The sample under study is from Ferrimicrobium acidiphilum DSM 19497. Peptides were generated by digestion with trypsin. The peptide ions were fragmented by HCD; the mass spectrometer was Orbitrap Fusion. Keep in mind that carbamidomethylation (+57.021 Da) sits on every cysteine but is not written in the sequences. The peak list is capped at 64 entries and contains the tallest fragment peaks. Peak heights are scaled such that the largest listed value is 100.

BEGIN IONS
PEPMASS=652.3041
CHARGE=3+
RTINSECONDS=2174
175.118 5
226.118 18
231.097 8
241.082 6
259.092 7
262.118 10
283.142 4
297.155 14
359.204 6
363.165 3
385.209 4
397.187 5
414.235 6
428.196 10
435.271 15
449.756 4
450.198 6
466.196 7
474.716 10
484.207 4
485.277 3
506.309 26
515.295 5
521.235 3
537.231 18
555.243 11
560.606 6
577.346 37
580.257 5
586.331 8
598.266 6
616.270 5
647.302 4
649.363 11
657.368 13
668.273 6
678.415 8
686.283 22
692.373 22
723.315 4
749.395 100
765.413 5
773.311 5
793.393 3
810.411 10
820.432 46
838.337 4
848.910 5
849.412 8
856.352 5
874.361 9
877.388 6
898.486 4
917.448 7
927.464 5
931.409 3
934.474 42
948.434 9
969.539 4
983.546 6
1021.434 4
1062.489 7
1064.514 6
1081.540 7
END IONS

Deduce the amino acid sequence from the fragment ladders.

The neutral mass calculated from the precursor m/z 652.3041 and charge 3+ is 1953.890 Da.

Beginning at water plus a proton (19.018), read the y ions from the C-terminus:
y1 175.118: +156.100 = R
y3 435.271: +260.153 = a gap that fits F + L/I (order open)
y4 506.309: +71.038 = A
y5 577.346: +71.037 = A
y6 692.373: +115.027 = D
y7 749.395: +57.022 = G
y8 820.432: +71.037 = A
y9 934.474: +114.042 = N
y10 1081.540: +147.066 = F
From the last y ion to the intact peptide (MH+): 873.36 = a gap that this step does not resolve

b ions: N-terminus first, starting mass one proton (1.007):
b2 259.092: +258.085 = a mass that would fit E + E
b4 484.207: +225.115 = a gap that fits P + Q (order open)
b5 555.243: +71.036 = A
b6 686.283: +131.040 = M
b7 773.311: +87.028 = S
b8 874.361: +101.050 = T
b9 1021.434: +147.073 = F

From these steps alone: [258.085 Da][225.115 Da]AMSTFNAGDAA[260.153 Da]R.

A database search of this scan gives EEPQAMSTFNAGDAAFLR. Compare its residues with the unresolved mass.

- EE: calculated 258.085, observed 258.085
- PQ: calculated 225.111, observed 225.115
- FL: calculated 260.152, observed 260.153
The whole peptide comes to 1953.889 Da, against 1953.890 measured.

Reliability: secure, 99%
Explained peaks: {"y7": 749.395, "y8": 820.432, "y9": 934.474, "y5": 577.346, "y4": 506.309, "b6": 686.283, "y6": 692.373, "b5-H2O": 537.231, "internal PQ": 226.118, "y3": 435.271, "internal PQA": 297.155, "b5": 555.243, "internal PQAM": 428.196, "internal FN": 262.118, "b8": 874.361, "a2": 231.097, "y16++ iso1": 849.412, "b4-H2O": 466.196, "y9-NH3": 917.448, "y10": 1081.540, "b2": 259.092, "b2-H2O": 241.082, "y10-NH3": 1064.514, "b6-H2O": 668.273, "internal STFN": 450.198, "y16++": 848.910, "b8-H2O": 856.352, "b7": 773.311, "y1": 175.118, "b4": 484.207, "b9": 1021.434, "internal TFN": 363.165}